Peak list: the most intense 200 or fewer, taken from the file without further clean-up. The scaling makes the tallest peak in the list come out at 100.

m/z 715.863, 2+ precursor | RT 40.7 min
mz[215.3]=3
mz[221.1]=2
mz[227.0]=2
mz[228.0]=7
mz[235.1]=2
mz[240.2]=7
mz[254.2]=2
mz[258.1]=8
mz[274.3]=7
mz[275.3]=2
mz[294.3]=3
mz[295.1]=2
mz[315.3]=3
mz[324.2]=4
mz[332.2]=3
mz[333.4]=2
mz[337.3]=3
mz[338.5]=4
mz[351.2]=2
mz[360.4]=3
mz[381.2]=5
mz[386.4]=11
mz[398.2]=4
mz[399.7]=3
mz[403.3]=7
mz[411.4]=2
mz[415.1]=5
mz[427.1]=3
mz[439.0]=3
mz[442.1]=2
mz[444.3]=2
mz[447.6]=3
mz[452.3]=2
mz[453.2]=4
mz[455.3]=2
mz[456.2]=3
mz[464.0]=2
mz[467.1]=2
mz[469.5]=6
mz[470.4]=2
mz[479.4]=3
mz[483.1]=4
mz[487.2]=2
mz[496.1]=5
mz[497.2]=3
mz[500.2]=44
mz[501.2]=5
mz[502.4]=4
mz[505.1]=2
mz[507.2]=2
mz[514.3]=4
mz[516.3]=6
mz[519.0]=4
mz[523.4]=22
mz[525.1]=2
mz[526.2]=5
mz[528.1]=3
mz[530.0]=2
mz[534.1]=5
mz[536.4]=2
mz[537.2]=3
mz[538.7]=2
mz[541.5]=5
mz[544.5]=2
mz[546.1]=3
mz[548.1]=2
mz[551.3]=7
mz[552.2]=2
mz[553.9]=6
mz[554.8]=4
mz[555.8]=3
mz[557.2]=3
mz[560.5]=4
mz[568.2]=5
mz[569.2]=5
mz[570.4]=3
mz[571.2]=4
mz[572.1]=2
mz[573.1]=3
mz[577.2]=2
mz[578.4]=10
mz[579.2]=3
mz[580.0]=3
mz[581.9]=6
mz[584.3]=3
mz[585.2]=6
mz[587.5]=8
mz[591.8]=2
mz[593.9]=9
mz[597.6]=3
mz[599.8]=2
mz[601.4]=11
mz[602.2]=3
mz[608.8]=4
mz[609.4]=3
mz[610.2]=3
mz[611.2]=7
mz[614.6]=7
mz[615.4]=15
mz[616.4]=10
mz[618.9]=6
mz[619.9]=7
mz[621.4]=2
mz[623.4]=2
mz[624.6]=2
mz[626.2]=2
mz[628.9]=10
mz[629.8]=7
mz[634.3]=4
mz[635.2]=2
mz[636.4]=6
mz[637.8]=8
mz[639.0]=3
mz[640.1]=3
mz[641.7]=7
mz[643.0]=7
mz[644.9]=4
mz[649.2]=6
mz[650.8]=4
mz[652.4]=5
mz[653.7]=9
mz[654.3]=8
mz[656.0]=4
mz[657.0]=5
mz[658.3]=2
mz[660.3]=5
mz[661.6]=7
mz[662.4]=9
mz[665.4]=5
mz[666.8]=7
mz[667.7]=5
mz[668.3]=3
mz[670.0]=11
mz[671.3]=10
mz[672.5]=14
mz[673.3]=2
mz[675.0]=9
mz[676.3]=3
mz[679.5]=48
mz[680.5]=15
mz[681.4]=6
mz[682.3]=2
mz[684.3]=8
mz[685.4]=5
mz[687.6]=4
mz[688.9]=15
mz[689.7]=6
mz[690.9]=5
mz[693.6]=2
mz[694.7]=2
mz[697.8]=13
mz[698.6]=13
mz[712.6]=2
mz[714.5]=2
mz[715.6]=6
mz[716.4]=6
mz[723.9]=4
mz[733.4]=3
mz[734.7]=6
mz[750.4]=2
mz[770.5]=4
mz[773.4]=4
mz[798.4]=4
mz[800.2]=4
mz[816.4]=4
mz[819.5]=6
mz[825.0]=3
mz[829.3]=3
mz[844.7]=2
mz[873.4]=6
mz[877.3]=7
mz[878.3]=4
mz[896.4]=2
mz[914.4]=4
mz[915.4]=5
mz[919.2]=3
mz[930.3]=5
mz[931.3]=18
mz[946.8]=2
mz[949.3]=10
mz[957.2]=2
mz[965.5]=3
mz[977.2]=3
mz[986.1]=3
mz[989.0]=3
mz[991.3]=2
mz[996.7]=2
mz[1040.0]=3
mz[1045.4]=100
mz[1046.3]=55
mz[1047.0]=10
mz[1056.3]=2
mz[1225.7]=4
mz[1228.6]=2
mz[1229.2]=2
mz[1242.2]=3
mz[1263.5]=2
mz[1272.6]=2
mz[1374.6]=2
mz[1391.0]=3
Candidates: {"ASVQPAYVDPEVR": "secure, 99%"}
Modified residues: none
Elemental formula: C63H99N17O21
Backbone bonds with an ion: 5 of 12
From protein: Ubiquinol-cytochrome c reductase iron-sulfur subunit (petA, Q88N95)
Protein positions: 99-111
Protein's organism: Pseudomonas putida
Measured neutral mass: 1429.711 Da
Fragment matches: y4 at 500.2, y5 at 615.4, y7 at 877.3, y9 at 1045.4, y9++ at 523.4, y10++ at 587.5, b3 at 258.1, b8 at 816.4, b9 at 931.3, y10-H2O++ at 578.4, b8-H2O at 798.4, y4 13C at 501.2, y7 13C at 878.3, y9 13C at 1046.3

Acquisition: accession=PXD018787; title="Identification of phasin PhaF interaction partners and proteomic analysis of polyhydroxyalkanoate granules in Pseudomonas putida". The analysed material came from Pseudomonas putida KT2440. Experimental condition: strain: KT2440; material: PHA granules; medium: M63 nitrogen-limited minimal medium with 15 mM sodium octanoate; time: 24 hours; extract: glycerol gradient granule isolation. Digestion: trypsin. How were the spectra acquired? On LTQ Orbitrap Velos, using CID. Expect fragment mass errors of up to 0.5 m/z.